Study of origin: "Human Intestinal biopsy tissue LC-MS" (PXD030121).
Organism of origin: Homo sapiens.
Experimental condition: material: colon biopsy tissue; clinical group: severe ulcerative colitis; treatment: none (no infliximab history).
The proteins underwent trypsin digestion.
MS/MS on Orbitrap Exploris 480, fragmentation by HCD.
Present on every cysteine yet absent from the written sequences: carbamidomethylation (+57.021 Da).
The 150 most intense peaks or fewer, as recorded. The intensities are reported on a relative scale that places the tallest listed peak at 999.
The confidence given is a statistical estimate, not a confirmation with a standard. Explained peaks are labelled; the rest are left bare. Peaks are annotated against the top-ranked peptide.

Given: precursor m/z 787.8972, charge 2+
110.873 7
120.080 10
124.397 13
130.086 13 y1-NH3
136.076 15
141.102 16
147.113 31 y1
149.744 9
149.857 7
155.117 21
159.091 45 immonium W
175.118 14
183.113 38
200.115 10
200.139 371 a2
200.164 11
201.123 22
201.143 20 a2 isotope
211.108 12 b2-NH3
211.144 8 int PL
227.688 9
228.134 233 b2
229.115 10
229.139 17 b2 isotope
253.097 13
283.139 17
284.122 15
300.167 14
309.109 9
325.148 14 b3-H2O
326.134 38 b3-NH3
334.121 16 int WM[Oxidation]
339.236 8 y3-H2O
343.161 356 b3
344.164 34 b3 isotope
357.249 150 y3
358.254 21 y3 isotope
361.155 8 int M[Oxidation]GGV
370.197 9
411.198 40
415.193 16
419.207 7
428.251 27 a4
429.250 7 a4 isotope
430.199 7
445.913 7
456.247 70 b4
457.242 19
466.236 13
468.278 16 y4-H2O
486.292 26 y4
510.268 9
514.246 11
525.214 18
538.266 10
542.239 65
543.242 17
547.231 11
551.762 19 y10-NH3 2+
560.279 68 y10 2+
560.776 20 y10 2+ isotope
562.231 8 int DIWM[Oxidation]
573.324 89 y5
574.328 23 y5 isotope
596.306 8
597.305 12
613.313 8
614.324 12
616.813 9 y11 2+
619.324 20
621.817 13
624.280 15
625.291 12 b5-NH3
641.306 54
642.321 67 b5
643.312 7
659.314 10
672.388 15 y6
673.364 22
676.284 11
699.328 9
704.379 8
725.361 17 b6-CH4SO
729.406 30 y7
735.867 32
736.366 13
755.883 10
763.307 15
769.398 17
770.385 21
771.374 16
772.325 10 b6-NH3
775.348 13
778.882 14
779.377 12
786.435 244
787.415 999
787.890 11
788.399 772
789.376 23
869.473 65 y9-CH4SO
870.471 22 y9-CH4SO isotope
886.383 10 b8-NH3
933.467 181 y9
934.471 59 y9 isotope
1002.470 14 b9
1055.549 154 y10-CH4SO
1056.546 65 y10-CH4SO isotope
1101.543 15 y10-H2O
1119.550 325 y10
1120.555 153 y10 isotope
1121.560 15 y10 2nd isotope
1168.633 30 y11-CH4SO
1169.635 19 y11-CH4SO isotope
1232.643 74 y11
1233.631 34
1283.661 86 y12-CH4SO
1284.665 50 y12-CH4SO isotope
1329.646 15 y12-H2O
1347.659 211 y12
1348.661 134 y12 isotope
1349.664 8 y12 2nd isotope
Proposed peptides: {"NIDIWM[Oxidation]GGVSEPLK": 0.99}
Modifications: oxidation on M6
Elemental formula: C70H111N17O22S
Calculated mass: 1573.7810 Da
Mass error: -0.8 ppm
Explained intensity: 55%
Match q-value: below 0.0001
From protein: Myeloperoxidase (MPO, P05164)
Taxon: Homo sapiens
Observed mass: 1573.780 Da
Specificity: one end was not made by the enzyme
Order taken from the database: N1-I2, M6-G7, P12-L13